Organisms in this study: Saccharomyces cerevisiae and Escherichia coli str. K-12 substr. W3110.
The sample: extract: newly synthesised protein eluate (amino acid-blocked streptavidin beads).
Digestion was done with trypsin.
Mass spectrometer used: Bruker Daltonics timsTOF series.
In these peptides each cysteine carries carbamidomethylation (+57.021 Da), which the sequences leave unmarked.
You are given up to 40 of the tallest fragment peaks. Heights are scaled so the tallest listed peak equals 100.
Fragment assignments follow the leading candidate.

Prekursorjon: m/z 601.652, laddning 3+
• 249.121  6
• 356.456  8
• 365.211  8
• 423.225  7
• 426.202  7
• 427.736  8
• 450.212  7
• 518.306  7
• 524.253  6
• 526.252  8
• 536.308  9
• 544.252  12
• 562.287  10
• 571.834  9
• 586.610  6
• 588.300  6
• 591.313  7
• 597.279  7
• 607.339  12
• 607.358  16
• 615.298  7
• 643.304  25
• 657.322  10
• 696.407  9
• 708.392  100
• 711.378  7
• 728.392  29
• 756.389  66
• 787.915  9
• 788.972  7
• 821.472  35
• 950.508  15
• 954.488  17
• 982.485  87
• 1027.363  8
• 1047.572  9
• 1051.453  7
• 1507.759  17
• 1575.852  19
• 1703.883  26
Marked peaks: [(536.308, "y4"), (607.339, "y5 +A"), (708.392, "y6 +T"), (821.472, "y7 +L"), (1047.572, "y9 +PE"), (1703.883, "y14"), (643.304, "b5"), (756.389, "b6 +L"), (982.485, "b8 +PE"), (249.121, "b4-NH3^2+"), (728.392, "a6"), (954.488, "a8")]
Peptide call: VEERELPELTAEFIK
Assignment confidence: confident
Elemental formula: C81H131N19O27
Matched intensity: 63%
Taxon: Escherichia coli
Neutral mass: 1801.934 Da